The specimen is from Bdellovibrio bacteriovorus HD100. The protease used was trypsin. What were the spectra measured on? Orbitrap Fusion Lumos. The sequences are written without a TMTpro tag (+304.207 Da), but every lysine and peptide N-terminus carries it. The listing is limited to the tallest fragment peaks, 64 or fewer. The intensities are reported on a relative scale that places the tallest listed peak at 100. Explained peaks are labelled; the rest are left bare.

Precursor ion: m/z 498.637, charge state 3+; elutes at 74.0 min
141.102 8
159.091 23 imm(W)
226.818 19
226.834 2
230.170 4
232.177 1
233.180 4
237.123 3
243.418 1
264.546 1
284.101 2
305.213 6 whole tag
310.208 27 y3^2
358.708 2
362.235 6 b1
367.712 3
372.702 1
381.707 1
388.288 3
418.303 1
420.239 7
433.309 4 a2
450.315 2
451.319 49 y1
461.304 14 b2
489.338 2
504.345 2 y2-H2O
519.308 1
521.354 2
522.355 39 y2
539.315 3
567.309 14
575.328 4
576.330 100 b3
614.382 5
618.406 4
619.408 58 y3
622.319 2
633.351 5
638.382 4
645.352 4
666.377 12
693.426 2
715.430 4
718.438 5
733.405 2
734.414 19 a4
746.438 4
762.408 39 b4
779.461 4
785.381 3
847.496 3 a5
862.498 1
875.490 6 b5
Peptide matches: {"GVDWLPAK": "very high, 99%"}
PTMs: only the fixed ones; Formula: C58[13C]14H114N12[15N]4O17; Theoretical neutral mass: 1492.8899 Da; Bond coverage: 7 of 7; Protein: tRNA-specific adenosine deaminase (tadA, Q6MR63); Precursor neutral mass: 1492.889 Da